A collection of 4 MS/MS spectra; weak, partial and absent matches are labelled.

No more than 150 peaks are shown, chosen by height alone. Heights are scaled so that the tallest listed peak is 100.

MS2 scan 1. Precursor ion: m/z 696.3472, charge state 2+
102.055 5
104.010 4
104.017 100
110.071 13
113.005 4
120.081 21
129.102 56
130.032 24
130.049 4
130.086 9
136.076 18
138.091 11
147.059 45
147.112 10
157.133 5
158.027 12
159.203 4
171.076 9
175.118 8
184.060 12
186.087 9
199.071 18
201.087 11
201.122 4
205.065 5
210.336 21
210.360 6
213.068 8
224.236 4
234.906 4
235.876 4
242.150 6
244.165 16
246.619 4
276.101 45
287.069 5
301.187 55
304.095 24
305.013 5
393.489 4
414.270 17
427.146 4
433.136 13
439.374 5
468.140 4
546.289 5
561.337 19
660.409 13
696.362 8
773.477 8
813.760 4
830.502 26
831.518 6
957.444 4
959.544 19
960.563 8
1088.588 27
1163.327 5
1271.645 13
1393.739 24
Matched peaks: 129.102 (y1-H2O) | 301.187 (y3) | 147.059 (a1) | 276.101 (a2) | 1088.588 (y10) | 830.502 (y8) | 304.095 (b2) | 120.081 (immonium F) | 561.337 (y5) | 959.544 (y9) | 414.270 (y4) | 244.165 (y2) | 660.409 (y6) | 433.136 (b3) | 147.112 (y1) | 130.086 (y1-NH3) | 773.477 (y7) | 102.055 (immonium E)
Proposed sequence: C[+71.0371]EEEGIVFIGPK - 90%

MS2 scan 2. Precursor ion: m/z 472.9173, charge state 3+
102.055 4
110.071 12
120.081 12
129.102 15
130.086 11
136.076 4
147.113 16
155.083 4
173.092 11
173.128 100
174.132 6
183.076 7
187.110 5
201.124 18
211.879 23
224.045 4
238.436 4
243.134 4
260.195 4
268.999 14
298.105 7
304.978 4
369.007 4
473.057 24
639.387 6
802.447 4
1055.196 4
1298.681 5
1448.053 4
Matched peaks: 173.128 (a2) | 201.124 (b2) | 147.113 (y1) | 129.102 (y1-H2O) | 110.071 (immonium H) | 130.086 (y1-NH3) | 639.387 (y5) | 174.132 (a2+i) | 802.447 (y6) | 260.195 (y2) | 102.055 (immonium E) | 243.134 (int LE) | 136.076 (immonium Y)
Proposed sequence: SLEADVYHLELK - 90%
Backbone bonds with an ion: 5 of 11
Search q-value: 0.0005

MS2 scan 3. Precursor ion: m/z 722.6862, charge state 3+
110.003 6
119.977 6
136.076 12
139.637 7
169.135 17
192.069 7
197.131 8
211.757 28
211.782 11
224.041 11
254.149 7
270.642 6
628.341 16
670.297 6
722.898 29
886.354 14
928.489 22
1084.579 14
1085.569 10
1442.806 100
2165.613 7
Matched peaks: 928.489 (y8) | 628.341 (y5) | 886.354 (b7) | 1084.579 (y10) | 254.149 (int PVG)
Proposed sequence: AC[+71.0371]HLDTC[+71.0371]PVGVATQNPELR - 60%

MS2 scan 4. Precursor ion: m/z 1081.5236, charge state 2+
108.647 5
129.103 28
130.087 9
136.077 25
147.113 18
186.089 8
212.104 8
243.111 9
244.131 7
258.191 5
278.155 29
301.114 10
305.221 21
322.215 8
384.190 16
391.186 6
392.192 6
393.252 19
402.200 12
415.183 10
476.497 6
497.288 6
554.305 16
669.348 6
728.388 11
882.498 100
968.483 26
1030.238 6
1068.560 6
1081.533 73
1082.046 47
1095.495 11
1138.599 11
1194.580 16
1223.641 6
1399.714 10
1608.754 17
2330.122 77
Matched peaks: 1081.533 (precursor(2+)) | 278.155 (y2) | 129.103 (y1-H2O) | 968.483 (y8) | 136.077 (immonium Y) | 147.113 (y1) | 1608.754 (b15) | 554.305 (y4) | 1194.580 (b11) | 384.190 (b4-H2O) | 402.200 (b4) | 1138.599 (y10) | 1095.495 (b10) | 415.183 (int AIDD) | 1399.714 (y12) | 130.087 (y1-NH3) | 244.131 (b2)
Proposed sequence: KDGTPTYNFAVAIDDYLMK - 99%
Backbone bonds with an ion: 9 of 18
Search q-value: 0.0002

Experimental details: Source organism: Bacillus subtilis subsp. subtilis str. 168. Protease used: trypsin. The instrument was Q Exactive.